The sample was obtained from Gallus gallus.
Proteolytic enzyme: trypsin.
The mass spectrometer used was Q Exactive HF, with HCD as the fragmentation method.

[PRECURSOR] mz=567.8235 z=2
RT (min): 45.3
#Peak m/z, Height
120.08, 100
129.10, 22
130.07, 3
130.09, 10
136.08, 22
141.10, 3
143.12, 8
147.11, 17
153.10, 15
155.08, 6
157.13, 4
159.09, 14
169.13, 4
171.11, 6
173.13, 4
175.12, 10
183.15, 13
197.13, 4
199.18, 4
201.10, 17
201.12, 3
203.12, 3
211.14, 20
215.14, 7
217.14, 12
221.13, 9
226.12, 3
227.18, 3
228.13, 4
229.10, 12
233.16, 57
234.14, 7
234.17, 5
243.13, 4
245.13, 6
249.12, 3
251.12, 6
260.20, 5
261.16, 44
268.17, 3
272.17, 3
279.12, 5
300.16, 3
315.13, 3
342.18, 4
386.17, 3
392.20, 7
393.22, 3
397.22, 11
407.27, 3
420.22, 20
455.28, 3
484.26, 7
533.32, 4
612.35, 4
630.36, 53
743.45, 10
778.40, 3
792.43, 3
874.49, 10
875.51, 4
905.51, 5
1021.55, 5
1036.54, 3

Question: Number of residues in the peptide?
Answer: Length: 9 residues.

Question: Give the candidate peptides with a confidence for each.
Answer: IFMIPLWSK [99%]

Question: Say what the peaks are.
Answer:
- y1 +K, 147.11
- y2 +S, 234.14
- y3 +W, 420.22
- y5 +PL, 630.36
- y6 +I, 743.45
- y7 +M, 874.49
- y8 +F, 1021.55
- b2 +IF, 261.16
- b3 +M, 392.20
- y1-H2O, 129.10
- y1-NH3, 130.09
- y5-H2O, 612.35
- a2, 233.16
- int. IP-CO, 183.15
- int. IP, 211.14
- int. MI-CO, 217.14
- int. MI, 245.13
- int. FM-CO, 251.12
- int. FM, 279.12
- int. MIP, 342.18
- int. PLW, 397.22
- int. PLWS, 484.26
- immonium F, 120.08
- immonium W, 159.09

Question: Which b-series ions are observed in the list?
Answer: b2 and b3.

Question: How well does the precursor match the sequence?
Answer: Theoretical m/z 567.8226; mass error +1.5 ppm.